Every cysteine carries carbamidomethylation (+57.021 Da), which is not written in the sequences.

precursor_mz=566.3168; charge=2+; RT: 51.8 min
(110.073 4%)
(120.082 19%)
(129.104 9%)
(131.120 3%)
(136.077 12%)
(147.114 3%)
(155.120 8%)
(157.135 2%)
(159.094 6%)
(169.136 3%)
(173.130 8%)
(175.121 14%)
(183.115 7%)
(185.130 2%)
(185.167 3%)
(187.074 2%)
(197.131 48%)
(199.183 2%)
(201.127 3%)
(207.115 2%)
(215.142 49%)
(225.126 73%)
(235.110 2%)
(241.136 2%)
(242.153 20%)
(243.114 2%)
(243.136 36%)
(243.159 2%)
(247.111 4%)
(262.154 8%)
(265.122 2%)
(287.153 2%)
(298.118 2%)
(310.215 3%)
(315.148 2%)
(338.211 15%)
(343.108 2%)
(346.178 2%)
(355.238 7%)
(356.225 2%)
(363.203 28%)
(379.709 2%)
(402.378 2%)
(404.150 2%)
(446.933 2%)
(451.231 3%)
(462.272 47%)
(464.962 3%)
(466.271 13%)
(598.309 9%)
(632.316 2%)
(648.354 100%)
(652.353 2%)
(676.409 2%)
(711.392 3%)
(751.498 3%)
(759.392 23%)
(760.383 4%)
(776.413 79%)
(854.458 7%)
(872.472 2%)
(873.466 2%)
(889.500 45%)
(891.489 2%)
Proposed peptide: (+42.01)-SLLQWVTSR (0.99)
Share of listed intensity explained: 76% | Backbone bonds with an ion: 7 of 8 | Source protein: Protein farnesyltransferase subunit beta (FNTB, P49356) | Location: 272-280 | Protein's organism: Homo sapiens
Peak annotations: 159.094 [immonium W]; 173.130 [internal VT-28]; 175.121 [y1]; 183.115 [internal VT-18]; 201.127 [internal VT]; 215.142 [a2]; 225.126 [b2-18]; 242.153 [internal LQ]; 243.136 [b2]; 262.154 [y2]; 287.153 [internal QW-28]; 315.148 [internal QW]; 338.211 [b3-18]; 346.178 [y3-17]; 355.238 [internal LLQ]; 356.225 [b3]; 363.203 [y3]; 379.709 [y6-18^2]; 462.272 [y4]; 466.271 [b4-18]; 648.354 [y5]; 652.353 [b5-18]; 759.392 [y6-17]; 776.413 [y6]; 872.472 [y7-17]; 889.500 [y7]

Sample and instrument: The sample comes from Homo sapiens. Proteins were digested with trypsin. Peptide fragmentation: HCD.